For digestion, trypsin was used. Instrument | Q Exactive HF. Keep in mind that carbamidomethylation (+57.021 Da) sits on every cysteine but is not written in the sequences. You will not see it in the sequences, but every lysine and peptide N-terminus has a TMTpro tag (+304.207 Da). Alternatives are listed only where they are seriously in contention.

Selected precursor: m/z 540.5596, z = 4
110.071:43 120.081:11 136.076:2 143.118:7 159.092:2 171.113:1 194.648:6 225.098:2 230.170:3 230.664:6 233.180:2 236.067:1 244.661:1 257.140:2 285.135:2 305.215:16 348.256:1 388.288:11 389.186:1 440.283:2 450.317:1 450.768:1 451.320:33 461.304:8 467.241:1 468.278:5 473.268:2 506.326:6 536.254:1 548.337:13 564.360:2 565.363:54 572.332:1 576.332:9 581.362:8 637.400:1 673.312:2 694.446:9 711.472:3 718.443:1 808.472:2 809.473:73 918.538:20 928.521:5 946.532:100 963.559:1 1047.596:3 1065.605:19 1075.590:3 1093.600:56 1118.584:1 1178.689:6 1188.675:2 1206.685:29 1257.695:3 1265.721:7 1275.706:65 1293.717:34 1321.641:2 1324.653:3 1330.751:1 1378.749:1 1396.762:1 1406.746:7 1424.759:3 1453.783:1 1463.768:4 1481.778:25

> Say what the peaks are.
451.320: y1, 565.363: y2, 468.278: b1, 581.362: b2, 694.446: b3, 809.473: b4, 946.532: b5, 1093.600: b6, 1206.685: b7, 1293.717: b8, 1424.759: b9, 1481.778: b10, 548.337: y2-17, 718.443: y4-17, 928.521: b5-18, 1075.590: b6-18, 1188.675: b7-18, 1275.706: b8-18, 1406.746: b9-18, 1463.768: b10-18, 440.283: a1, 918.538: a5, 1065.605: a6, 1178.689: a7, 1265.721: a8, 1396.762: a9, 1453.783: a10, 143.118: internal-GI-28, 171.113: internal-GI, 257.140: internal-HF-28, 285.135: internal-HF, 389.186: internal-LSMG, 110.071: imm H, 120.081: imm F, 136.076: imm Y, 305.215: cleaved tag

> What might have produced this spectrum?
YLLDHFLSMGINK
Confidence: 99%

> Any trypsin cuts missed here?
None present.

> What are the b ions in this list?
b1, b2, b3, b4, b5, b6, b7, b8, b9 and b10.

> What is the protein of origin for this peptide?
Kinesin-like protein KIF21A (Kif21a, D3ZCG2), residues 1041 to 1053 (other genes whose proteins hold it: 1).